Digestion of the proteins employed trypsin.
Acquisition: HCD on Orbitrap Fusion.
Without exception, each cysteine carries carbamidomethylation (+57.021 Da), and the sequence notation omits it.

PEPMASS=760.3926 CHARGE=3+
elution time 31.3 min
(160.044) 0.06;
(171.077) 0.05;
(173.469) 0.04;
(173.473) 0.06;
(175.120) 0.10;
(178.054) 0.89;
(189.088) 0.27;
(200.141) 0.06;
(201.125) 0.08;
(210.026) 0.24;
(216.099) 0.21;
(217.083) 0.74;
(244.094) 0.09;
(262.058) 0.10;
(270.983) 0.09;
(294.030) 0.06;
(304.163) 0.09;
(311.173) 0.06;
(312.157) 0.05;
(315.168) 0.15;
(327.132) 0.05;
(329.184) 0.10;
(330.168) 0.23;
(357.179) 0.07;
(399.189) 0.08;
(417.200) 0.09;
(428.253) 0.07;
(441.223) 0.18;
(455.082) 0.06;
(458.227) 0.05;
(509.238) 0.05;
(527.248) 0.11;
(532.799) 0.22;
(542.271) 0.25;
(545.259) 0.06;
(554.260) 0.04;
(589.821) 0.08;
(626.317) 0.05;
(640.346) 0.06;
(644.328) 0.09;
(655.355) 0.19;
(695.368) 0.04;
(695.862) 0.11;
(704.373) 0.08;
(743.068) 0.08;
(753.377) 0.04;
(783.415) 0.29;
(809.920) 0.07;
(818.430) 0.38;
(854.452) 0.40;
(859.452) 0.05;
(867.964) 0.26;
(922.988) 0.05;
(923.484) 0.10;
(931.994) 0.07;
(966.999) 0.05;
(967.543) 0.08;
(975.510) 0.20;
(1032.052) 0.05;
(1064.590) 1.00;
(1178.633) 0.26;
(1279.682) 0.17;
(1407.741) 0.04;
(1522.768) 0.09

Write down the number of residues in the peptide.
The peptide has 20 residues.

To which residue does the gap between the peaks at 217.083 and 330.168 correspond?
A difference of 113.085 is observed; it matches leucine or isoleucine (L/I), residue mass 113.084.

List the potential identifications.
  SELSQVLDQTNPLAQLTHER | 0.99

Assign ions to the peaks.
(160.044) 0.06 [?];
(171.077) 0.05 [?];
(173.469) 0.04 [?];
(173.473) 0.06 [?];
(175.120) 0.10 [y1];
(178.054) 0.89 [?];
(189.088) 0.27 [a2];
(200.141) 0.06 [?];
(201.125) 0.08 [int LS];
(210.026) 0.24 [?];
(216.099) 0.21 [int SQ];
(217.083) 0.74 [b2];
(244.094) 0.09 [int DQ];
(262.058) 0.10 [?];
(270.983) 0.09 [?];
(294.030) 0.06 [?];
(304.163) 0.09 [y2];
(311.173) 0.06 [int LSQ-H2O];
(312.157) 0.05 [b3-H2O];
(315.168) 0.15 [int SQV];
(327.132) 0.05 [?];
(329.184) 0.10 [int LSQ];
(330.168) 0.23 [b3];
(357.179) 0.07 [int LDQ];
(399.189) 0.08 [b4-H2O];
(417.200) 0.09 [b4];
(428.253) 0.07 [int LSQV];
(441.223) 0.18 [y3];
(455.082) 0.06 [?];
(458.227) 0.05 [int ELSQ];
(509.238) 0.05 [?];
(527.248) 0.11 [b5-H2O];
(532.799) 0.22 [y9^2];
(542.271) 0.25 [y4];
(545.259) 0.06 [b5];
(554.260) 0.04 [?];
(589.821) 0.08 [y10^2];
(626.317) 0.05 [b6-H2O];
(640.346) 0.06 [y11^2];
(644.328) 0.09 [b6];
(655.355) 0.19 [y5];
(695.368) 0.04 [y12-H2O^2];
(695.862) 0.11 [y12-NH3^2];
(704.373) 0.08 [y12^2];
(743.068) 0.08 [?];
(753.377) 0.04 [y13-NH3^2];
(783.415) 0.29 [y6];
(809.920) 0.07 [y14-NH3^2];
(818.430) 0.38 [y14^2];
(854.452) 0.40 [y7];
(859.452) 0.05 [y15-NH3^2];
(867.964) 0.26 [y15^2];
(922.988) 0.05 [y16-H2O^2];
(923.484) 0.10 [y16-NH3^2];
(931.994) 0.07 [y16^2];
(966.999) 0.05 [y17-NH3^2];
(967.543) 0.08 [y8];
(975.510) 0.20 [y17^2];
(1032.052) 0.05 [y18^2];
(1064.590) 1.00 [y9];
(1178.633) 0.26 [y10];
(1279.682) 0.17 [y11];
(1407.741) 0.04 [y12];
(1522.768) 0.09 [y13]

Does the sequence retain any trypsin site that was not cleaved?
Missed sites: 0.

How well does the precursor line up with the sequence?
Computed m/z 760.3924, giving +0.3 ppm error.

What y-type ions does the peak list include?
y1, y2, y3, y4, y5, y6, y7, y8, y9, y10, y11, y12, y13, y14, y15, y16, y17 and y18.

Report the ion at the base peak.
Ion: y9. m/z: 1064.590. Corresponds to the last 9 residues (PLAQLTHER), charge 1+.